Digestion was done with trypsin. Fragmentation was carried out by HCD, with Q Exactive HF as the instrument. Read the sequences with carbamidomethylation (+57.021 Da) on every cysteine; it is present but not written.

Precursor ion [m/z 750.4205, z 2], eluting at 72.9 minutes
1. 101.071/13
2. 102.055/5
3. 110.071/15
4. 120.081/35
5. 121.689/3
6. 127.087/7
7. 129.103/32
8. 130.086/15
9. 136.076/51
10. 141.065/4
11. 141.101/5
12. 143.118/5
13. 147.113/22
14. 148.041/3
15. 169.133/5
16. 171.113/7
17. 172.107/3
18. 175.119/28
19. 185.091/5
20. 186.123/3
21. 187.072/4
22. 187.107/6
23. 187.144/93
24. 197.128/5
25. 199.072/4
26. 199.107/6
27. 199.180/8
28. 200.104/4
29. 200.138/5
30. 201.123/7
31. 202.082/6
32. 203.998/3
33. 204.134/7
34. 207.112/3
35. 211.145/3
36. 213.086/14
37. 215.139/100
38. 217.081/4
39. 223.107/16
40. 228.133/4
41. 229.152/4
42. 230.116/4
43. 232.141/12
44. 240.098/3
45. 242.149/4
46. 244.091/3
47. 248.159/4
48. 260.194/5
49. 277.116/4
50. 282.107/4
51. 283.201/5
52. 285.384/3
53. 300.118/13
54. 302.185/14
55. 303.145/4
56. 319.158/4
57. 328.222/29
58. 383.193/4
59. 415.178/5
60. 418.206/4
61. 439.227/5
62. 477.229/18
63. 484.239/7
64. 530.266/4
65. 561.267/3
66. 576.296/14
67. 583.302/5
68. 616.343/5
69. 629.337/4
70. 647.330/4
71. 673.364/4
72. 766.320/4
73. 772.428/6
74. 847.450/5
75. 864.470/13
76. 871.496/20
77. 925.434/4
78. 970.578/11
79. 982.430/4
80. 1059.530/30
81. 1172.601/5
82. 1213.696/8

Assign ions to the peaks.
mz,ion
147.11,y1
204.13,y2
319.16,y3
477.23,y5
576.30,y6
647.33,y7
847.45,y9
1059.53,y11
530.27,y11++
1172.60,y12
215.14,b2
328.22,b3
129.10,y1-H2O
130.09,y1-NH3
186.12,y2-H2O
187.11,y2-NH3
197.13,b2-H2O
187.14,a2
143.12,internal AV-CO
171.11,internal AV
185.09,internal PD-CO
187.07,internal AD
201.12,internal SL
211.15,internal LP
213.09,internal PD
244.09,internal ADG
282.11,internal PDS-H2O
300.12,internal PDS
484.24,internal PDSLA

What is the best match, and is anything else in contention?
1) TIILPDSLAVSADGK | 0.99

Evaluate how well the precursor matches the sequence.
The calculated value is m/z 750.4194, and the resulting error is +1.4 ppm.

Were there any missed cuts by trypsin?
None.

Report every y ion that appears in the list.
y1, y2, y3, y5, y6, y7, y9, y11 and y12.

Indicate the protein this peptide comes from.
Uncharacterized protein (PHATR_46878, B5Y426), residues 189 to 203.